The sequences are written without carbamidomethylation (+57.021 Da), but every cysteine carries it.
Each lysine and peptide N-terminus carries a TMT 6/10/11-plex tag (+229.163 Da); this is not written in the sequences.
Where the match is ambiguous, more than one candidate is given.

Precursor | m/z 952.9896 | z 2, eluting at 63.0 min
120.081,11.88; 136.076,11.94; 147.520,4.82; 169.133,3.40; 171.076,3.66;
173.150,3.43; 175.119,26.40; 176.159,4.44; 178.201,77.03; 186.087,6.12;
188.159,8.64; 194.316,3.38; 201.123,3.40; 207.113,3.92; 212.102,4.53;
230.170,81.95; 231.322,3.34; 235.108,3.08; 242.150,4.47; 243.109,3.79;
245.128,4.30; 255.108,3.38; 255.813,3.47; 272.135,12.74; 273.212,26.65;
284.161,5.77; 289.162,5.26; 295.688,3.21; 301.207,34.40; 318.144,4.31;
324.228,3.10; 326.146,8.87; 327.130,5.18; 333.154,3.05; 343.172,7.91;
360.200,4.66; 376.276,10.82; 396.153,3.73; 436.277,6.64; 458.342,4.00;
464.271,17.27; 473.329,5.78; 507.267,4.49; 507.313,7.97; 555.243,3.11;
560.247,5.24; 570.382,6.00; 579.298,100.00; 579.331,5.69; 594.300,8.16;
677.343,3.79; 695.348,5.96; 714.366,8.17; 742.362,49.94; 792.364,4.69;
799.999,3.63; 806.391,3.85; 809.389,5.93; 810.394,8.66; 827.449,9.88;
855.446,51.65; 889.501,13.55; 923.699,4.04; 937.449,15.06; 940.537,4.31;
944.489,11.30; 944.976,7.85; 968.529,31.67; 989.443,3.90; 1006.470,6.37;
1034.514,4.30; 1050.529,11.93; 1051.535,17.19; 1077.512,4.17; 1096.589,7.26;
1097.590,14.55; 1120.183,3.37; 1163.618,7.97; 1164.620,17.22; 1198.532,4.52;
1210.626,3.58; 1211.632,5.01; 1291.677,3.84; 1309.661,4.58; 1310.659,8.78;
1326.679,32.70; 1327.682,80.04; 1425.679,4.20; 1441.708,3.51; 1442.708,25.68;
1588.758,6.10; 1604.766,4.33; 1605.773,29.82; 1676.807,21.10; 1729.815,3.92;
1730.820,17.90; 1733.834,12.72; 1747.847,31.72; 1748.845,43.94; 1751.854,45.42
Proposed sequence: AYDYLIQNTSFANR
Match confidence: confident, 99%
Theoretical neutral mass: 1903.9631 Da
Backbone bonds with an ion: 13 of 13
Source protein: Tripeptidyl-peptidase 2 (Tpp2, Q64514)
Residues: 507-520
Protein's organism: Mus musculus
Matched peaks:
mz,ion
120.081,imm. F
136.076,imm. Y
175.119,y1
186.087,int AN
207.113,int SF-28
230.170,intact tag
235.108,int SF
242.150,int IQ
243.109,int QN
272.135,y2-17
273.212,a1
289.162,y2
301.207,b1
333.154,int FAN
343.172,y3-17
360.200,y3
436.277,a2
464.271,b2
507.267,y4
555.243,int YDYL
579.298,b3
594.300,y5
677.343,y6-18
695.348,y6
714.366,a4
742.362,b4
792.364,y7-17
809.389,y7
827.449,a5
855.446,b5
937.449,y8
940.537,a6
968.529,b6
1050.529,y9
1096.589,b7
1163.618,y10
1210.626,b8
1211.632,b8 iso1
1309.661,y11-17
1326.679,y11
1441.708,y12
1604.766,y13

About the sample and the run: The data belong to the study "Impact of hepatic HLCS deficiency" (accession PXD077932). The sample was obtained from Mus musculus. Experimental condition: run type: fraction series; material: liver; genotype: Hlcs floxed; time: 24 h fasted; tmt mix: eGFP-injected control and iCre-injected Hlcs liver knockout; fraction: 7. Proteolytic enzyme: trypsin. Acquired on Orbitrap Fusion Lumos with HCD.